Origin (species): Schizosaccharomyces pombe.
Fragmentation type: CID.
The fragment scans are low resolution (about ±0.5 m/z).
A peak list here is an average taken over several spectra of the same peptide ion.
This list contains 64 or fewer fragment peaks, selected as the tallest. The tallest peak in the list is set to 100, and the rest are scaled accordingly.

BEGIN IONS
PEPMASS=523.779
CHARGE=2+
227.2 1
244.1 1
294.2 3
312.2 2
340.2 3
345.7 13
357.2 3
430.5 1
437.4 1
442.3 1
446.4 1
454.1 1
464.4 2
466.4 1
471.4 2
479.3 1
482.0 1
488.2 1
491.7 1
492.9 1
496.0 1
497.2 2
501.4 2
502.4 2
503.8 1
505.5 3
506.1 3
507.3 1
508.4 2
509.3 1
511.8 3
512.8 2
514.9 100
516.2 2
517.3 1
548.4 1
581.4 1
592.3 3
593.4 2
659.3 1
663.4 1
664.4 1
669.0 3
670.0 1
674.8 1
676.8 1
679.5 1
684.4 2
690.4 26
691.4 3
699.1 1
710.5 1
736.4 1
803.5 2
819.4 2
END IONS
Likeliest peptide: QDIPEGLFK
Est. probability: 0.98
Modifications: none
Molecular formula: C48H75N11O15
Calculated mass: 1045.5444 Da
Explained intensity: 68%
Cleavages seen: 3 of 8
From protein: ATP-dependent RNA helicase dbp3 (dbp3, Q10202)
Position in protein: 540-548
Taxon: Schizosaccharomyces pombe
Order taken from the database: Q1-D2, P4-L7, F8-K9
Marked peaks: 294.2 y2, 340.2 b3-NH3, 345.7 y6 2+, 357.2 b3, 514.9 precursor-H2O 2+, 690.4 y6, 691.4 y6 isotope, 803.5 y7